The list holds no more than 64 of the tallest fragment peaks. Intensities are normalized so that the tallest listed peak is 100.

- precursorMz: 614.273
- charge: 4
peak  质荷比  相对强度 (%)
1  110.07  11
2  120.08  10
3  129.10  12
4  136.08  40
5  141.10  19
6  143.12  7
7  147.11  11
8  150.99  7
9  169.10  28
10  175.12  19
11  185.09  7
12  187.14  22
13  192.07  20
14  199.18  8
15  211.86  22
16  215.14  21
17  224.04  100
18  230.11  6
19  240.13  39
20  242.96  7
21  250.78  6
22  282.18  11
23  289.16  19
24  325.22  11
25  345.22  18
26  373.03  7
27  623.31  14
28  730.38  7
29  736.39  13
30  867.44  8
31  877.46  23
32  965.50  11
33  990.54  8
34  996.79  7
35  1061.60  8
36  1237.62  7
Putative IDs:
1. YGHNEMDEPSTTQPMLYDAVR (fairly confident, 90%)
Modified residues: none
Elemental formula: C104H156N28O37S2
Backbone bonds with an ion: 5 of 20
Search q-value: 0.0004
Species: Bacillus subtilis
Stretches of unproven order: Y1-P14, Y17-D18, A19-V20
Peak identities:
- 175.12: y1
- 345.22: y3
- 623.31: y5
- 736.39: y6
- 867.44: y7
- 110.07: immonium H
- 136.08: immonium Y

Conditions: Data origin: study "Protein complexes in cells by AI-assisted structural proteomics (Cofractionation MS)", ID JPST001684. The sample material stems from Bacillus subtilis subsp. subtilis str. 168. Sample conditions: strain: 168. The proteins underwent trypsin digestion. The instrument used was Q Exactive.